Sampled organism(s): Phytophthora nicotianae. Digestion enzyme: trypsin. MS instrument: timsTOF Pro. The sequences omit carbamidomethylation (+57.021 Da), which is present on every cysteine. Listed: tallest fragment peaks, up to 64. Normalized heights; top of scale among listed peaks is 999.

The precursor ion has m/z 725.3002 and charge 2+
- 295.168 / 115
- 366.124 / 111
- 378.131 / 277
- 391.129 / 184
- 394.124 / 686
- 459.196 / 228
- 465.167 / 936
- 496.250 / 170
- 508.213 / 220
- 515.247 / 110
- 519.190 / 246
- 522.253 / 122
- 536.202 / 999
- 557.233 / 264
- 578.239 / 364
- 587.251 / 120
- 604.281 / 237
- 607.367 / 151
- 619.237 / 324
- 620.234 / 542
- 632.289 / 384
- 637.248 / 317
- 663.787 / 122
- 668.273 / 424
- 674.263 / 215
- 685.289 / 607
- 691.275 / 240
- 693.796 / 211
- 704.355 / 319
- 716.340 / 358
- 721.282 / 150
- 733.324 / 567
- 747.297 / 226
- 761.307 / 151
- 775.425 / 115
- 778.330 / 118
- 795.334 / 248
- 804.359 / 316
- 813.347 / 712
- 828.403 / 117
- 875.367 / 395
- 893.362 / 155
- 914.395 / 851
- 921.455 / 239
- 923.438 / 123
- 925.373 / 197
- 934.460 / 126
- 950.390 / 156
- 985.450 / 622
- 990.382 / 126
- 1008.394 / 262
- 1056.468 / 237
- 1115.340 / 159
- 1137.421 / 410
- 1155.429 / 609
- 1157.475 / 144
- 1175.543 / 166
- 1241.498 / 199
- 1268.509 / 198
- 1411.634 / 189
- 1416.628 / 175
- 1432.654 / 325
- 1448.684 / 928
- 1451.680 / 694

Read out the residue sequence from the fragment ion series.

The precursor sits at m/z 725.3002 with charge 2+, so the neutral mass is 1448.586 Da.

The y-ion series, read from the C-terminus, with a start of 19.018 (water plus a proton):
y2 295.168: +276.150 = a gap that fits L/I + Y (order open)
y4 557.233: +262.065 = a gap that fits D + M(+15.99), or M + M (order open)
y5 685.289: +128.056 = Q
y6 813.347: +128.058 = Q
y7 914.395: +101.048 = T
y9 1056.468: +142.073 = perhaps A + A
Interval from the last y ion to the full peptide (MH+): 393.13 = a gap, left open

From the N-terminus, the b series, with one proton (1.007) as its origin:
b? 394.124: +393.117 = a gap, left open
b? 465.167: +71.043 = A
b? 536.202: +71.035 = A
b? 637.248: +101.046 = T
b? 893.362: +256.114 = perhaps Q + Q
b? 1008.394: +115.032 = D
b? 1155.429: +147.035 = M(+15.99)
b? 1268.509: +113.080 = L/I
From the last b ion up to MH+ less water: 163.07 = Y

That gives <393.117>AATQQDM[+15.9949]LY; these steps do not settle the rest. L stands for leucine or isoleucine, which have the same mass.

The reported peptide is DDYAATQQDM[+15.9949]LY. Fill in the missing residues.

DDY weighs 393.117, for the gap of 393.117.
Its calculated mass is 1448.577 Da, and the precursor gives 1448.586.

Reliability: 99%
Fragment ions: [(295.168, "y2"), (557.233, "y4"), (685.289, "y5"), (813.347, "y6"), (914.395, "y7"), (1056.468, "y9"), (394.124, "b3"), (465.167, "b4"), (536.202, "b5"), (637.248, "b6"), (893.362, "b8"), (1008.394, "b9"), (1155.429, "b10"), (1268.509, "b11"), (795.334, "y6-H2O"), (619.237, "b6-H2O"), (747.297, "b7-H2O"), (875.367, "b8-H2O"), (990.382, "b9-H2O"), (1137.421, "b10-H2O"), (366.124, "a3"), (391.129, "int(QDM[+15.9949])"), (519.190, "int(QQDM[+15.9949])")]